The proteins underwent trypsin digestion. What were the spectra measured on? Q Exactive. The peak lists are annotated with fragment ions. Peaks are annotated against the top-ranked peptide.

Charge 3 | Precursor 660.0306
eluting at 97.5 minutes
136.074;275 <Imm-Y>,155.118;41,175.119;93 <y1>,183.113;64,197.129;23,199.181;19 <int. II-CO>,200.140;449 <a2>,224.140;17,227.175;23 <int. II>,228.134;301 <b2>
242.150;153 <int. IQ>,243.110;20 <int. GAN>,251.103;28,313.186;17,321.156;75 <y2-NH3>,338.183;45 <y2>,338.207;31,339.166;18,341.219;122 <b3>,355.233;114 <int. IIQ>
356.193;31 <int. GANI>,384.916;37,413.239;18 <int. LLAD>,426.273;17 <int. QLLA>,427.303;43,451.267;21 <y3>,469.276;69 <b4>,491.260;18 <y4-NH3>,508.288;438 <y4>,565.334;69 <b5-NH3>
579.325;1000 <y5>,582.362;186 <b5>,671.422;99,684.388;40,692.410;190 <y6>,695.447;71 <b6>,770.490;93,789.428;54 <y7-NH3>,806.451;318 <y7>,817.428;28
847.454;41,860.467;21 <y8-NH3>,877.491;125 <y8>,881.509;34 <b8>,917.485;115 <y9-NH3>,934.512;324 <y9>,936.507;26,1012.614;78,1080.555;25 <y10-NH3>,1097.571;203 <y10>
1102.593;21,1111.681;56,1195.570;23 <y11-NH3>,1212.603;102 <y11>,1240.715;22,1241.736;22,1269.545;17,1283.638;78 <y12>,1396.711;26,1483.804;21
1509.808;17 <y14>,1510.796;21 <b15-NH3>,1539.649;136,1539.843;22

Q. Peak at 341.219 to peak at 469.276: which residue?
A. The observed gap, 128.057, agrees with the residue mass of glutamine (Q), 128.059.

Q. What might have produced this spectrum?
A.
- NIIQLLADYGANIAGLYR	confident, 99%

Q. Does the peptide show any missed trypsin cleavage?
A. None.

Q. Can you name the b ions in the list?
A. b2, b3, b4, b5, b6 and b8.

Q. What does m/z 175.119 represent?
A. Peak m/z 175.119 -> y1: the last residue (R), charge 1+.

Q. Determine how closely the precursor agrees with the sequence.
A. Calculated m/z 660.0301 implies an error of +0.8 ppm.